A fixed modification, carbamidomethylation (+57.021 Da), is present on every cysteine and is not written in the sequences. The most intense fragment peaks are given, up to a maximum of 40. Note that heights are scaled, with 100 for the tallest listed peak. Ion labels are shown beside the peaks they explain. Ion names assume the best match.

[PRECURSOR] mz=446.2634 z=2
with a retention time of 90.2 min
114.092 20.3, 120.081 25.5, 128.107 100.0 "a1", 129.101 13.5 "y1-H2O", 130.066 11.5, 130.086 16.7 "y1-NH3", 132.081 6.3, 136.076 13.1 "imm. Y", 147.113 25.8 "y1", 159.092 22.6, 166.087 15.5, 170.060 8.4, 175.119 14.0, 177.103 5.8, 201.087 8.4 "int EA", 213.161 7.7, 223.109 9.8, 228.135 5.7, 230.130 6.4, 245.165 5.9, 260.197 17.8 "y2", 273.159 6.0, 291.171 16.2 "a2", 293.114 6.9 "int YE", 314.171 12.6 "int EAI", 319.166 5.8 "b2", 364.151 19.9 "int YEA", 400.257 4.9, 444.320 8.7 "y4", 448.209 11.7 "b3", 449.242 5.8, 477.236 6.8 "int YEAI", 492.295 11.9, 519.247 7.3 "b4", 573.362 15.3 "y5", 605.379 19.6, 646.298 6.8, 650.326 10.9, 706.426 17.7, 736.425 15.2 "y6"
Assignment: (ac)-LYEAIIK (85%); none of these (15%)
Mods: acetylation on the N-terminus; Chemical formula: C43H70N8O12; Calculated monoisotopic mass: 890.5113 Da; Bonds covered: 6 of 6; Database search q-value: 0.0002; Protein match: unspecific monooxygenase (CYP9G3, B1AAB3); Location: 351-357; Neutral mass: 890.512 Da; Residues the ladder does not order: none

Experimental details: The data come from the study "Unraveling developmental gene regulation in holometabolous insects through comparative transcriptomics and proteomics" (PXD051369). The biological material was derived from Bombyx mori. Experimental condition: material: whole animal; time: pupa, day 3 post-pupation; stage: pupa. Digest: trypsin. Spectra were recorded on Orbitrap Exploris 480 using HCD fragmentation.